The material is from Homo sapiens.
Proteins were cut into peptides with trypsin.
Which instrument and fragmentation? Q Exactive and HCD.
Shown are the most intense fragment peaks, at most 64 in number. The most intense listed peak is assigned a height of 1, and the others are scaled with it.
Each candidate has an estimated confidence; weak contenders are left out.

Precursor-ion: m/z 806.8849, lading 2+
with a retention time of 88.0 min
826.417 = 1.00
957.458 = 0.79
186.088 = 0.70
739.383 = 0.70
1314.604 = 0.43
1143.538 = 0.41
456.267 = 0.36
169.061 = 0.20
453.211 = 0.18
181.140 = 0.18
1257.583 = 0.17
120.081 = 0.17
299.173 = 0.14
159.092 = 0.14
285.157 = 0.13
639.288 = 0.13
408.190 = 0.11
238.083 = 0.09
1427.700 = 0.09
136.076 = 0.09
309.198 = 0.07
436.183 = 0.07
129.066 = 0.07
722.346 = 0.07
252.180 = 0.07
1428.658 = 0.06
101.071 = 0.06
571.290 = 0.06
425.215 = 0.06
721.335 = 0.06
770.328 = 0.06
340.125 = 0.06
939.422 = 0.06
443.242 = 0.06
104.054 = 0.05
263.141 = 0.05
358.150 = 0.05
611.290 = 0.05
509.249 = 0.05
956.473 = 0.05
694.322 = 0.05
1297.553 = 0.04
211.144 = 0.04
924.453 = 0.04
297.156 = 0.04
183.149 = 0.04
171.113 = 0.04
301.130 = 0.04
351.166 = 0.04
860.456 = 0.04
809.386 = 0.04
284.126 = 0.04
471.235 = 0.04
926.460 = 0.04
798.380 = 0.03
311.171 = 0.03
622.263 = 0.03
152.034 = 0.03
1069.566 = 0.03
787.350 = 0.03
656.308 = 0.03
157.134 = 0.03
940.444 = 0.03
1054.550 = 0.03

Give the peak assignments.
[(181.140, "y1+ +R(+6)"), (309.198, "y2+ +Q"), (456.267, "y3+ +F"), (571.290, "y4+ +D"), (739.383, "y6+ +PA"), (826.417, "y7+ +S"), (957.458, "y8+ +M"), (1143.538, "y9+ +W"), (1257.583, "y10+ +N"), (1314.604, "y11+ +G"), (186.088, "b2+ +GQ"), (299.173, "b3+ +L"), (787.350, "b7+"), (809.386, "y7-NH3+"), (169.061, "b2-NH3+"), (453.211, "b5-NH3+"), (639.288, "b6-NH3+"), (770.328, "b7-NH3+"), (798.380, "precursor-NH3++"), (171.113, "internal LG"), (284.126, "internal PAD"), (285.157, "internal LGN"), (301.130, "internal NW"), (358.150, "internal GNW"), (471.235, "internal LGNW"), (101.071, "imm(Q)"), (104.054, "imm(M)"), (120.081, "imm(F)"), (159.092, "imm(W)")]

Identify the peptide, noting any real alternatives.
GQLGNWMSPADFQR(+6)
ID confidence: 0.99

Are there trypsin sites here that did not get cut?
Count: 0.

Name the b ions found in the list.
b2, b3 and b7.